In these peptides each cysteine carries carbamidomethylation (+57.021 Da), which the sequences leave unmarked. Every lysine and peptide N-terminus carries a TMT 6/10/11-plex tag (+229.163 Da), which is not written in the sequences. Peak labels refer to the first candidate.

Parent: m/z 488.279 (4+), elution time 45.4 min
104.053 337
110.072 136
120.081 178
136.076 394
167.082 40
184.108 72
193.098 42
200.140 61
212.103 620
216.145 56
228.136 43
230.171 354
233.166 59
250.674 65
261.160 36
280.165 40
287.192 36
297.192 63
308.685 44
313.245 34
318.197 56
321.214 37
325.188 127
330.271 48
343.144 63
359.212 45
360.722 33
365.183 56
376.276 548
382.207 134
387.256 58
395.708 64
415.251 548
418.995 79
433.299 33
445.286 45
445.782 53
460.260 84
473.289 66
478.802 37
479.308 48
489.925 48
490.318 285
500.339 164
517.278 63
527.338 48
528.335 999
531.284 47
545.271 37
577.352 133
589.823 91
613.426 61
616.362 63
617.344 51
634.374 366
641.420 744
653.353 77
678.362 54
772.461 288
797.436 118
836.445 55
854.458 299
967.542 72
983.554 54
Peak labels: 104.053 imm M | 136.076 imm Y | 184.108 PN-CO internal | 200.140 NI-CO internal | 212.103 PN internal | 228.136 NI internal | 230.171 tag ion | 287.192 b1 | 308.685 y4-H2O^2 | 325.188 PNI internal | 343.144 MPN internal | 376.276 y1 | 382.207 PNIG internal | 387.256 a2 | 415.251 b2 | 473.289 y2-NH3 | 490.318 y2 | 500.339 a3 | 528.335 b3 | 545.271 PNIGY internal | 577.352 y3 | 589.823 y9^2 | 613.426 a4 | 616.362 y4-H2O | 617.344 y4-NH3 | 634.374 y4 | 641.420 b4 | 772.461 b5 | 797.436 y5 | 836.445 y6-H2O | 854.458 y6 | 967.542 y7 | 983.554 b7
Candidate: GQILMPNIGYGSNK (confidence 99%)
Modifications: only the fixed ones; Calculated mass: 1949.0810 Da; Share of listed intensity explained: 80%; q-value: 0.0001; Residues the ladder does not order: P6-N7

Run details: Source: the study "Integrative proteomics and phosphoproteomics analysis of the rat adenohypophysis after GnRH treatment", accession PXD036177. The material is from Rattus norvegicus. Sample conditions: material: adenohypophysis; multiplexed conditions: negative control and GnRH (gonadorelin) treated. Digestion protease: trypsin. The measurements used Q Exactive HF as the mass spectrometer and HCD for fragmentation.